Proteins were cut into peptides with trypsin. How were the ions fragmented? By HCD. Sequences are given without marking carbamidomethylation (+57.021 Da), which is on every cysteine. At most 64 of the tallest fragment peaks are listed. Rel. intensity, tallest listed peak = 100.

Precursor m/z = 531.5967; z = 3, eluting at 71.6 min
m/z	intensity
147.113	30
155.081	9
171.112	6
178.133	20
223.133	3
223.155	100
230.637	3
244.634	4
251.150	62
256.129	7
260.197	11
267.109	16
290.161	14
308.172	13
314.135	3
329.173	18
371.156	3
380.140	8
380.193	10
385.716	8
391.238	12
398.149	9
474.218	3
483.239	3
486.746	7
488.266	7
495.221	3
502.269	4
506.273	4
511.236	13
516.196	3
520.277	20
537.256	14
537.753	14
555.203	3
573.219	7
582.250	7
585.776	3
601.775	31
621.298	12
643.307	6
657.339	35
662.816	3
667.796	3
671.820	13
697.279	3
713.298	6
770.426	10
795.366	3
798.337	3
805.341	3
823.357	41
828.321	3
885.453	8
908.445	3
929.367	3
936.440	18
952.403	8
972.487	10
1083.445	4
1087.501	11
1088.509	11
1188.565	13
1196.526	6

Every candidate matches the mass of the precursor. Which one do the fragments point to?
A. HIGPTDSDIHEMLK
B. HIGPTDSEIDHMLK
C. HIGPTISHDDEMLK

Option A: HIGPTDSDIHEMLK.

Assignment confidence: 99%
Peak annotations: a2 223.155, b2 251.150, b8 823.357, y5 657.339, b11++ 601.775, y1 147.113, y4 520.277, b9 936.440, y5++ 329.173, HE internal 267.109, b10++ 13C 537.753, b10++ 537.256, b3-H2O 290.161, IHEM internal 511.236, y12++ 671.820, b3 308.172, y10 1188.565, b6 621.298, y3 391.238, y9 13C 1088.509, y9 1087.501, y2 260.197, y6 770.426, y8 972.487, IHE internal 380.193, GP internal 155.081, HEM internal 398.149, y6++ 385.716, y7 885.453, HEM-H2O internal 380.140, y8++ 486.746, b5-H2O 488.266, GPT internal 256.129, IG internal 171.112, y11++ 643.307, b5-H2O++ 244.634, b5 506.273, y4-H2O 502.269, a8 795.366, GPTD internal 371.156, a9 908.445, y10-H2O++ 585.776, y12-H2O++ 662.816, PTD internal 314.135, b8-H2O 805.341, DIHE internal 495.221, PTDSD internal 516.196